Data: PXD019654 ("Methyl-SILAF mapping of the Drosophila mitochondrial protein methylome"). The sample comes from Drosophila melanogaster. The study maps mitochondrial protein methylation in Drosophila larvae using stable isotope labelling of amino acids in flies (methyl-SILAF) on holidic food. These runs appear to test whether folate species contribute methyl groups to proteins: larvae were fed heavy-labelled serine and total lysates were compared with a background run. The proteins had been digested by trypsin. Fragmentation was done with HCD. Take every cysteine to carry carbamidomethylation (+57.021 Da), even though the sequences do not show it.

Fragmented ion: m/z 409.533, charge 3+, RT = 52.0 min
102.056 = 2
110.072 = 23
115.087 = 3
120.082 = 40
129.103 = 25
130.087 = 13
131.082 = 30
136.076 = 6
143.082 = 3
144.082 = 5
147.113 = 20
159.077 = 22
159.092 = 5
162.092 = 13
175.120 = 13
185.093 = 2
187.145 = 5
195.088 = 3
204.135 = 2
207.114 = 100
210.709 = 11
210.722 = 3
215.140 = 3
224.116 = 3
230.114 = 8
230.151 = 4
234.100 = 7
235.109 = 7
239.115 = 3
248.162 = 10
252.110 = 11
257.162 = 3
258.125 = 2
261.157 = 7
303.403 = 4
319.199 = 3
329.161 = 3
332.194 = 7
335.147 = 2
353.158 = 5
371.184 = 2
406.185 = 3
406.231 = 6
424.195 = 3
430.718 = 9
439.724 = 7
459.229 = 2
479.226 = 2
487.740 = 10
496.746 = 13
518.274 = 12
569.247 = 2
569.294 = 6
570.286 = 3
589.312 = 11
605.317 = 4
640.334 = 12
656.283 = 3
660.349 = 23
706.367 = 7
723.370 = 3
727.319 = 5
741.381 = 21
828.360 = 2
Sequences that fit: {"SFGGHTAYSATK": "99%"}
Mods: none; Calculated monoisotopic mass: 1225.5728 Da; Explained intensity: 68%; Backbone bonds with an ion: 9 of 11; Neutral mass: 1225.577 Da
Assigned peaks:
102.056 = 2 = none
110.072 = 23 = H immonium
115.087 = 3 = none
120.082 = 40 = F immonium
129.103 = 25 = y1-H2O
130.087 = 13 = y1-NH3
131.082 = 30 = SA-CO internal
136.076 = 6 = Y immonium
143.082 = 3 = none
144.082 = 5 = none
147.113 = 20 = y1
159.077 = 22 = SA internal
159.092 = 5 = none
162.092 = 13 = none
175.120 = 13 = none
185.093 = 2 = none
187.145 = 5 = none
195.088 = 3 = GH internal
204.135 = 2 = none
207.114 = 100 = a2
210.709 = 11 = none
210.722 = 3 = none
215.140 = 3 = none
224.116 = 3 = none
230.114 = 8 = none
230.151 = 4 = y2-H2O
234.100 = 7 = none
235.109 = 7 = b2
239.115 = 3 = HT internal
248.162 = 10 = y2
252.110 = 11 = GGH internal
257.162 = 3 = none
258.125 = 2 = none
261.157 = 7 = none
303.403 = 4 = none
319.199 = 3 = y3
329.161 = 3 = none
332.194 = 7 = none
335.147 = 2 = none
353.158 = 5 = GGHT internal
371.184 = 2 = none
406.185 = 3 = none
406.231 = 6 = y4
424.195 = 3 = none
430.718 = 9 = y8-H2O(2+)
439.724 = 7 = y8(2+)
459.229 = 2 = y9-H2O(2+)
479.226 = 2 = none
487.740 = 10 = y10-H2O(2+)
496.746 = 13 = y10(2+)
518.274 = 12 = none
569.247 = 2 = b6-H2O
569.294 = 6 = y5
570.286 = 3 = none
589.312 = 11 = none
605.317 = 4 = none
640.334 = 12 = y6
656.283 = 3 = none
660.349 = 23 = none
706.367 = 7 = none
723.370 = 3 = y7-H2O
727.319 = 5 = none
741.381 = 21 = y7
828.360 = 2 = none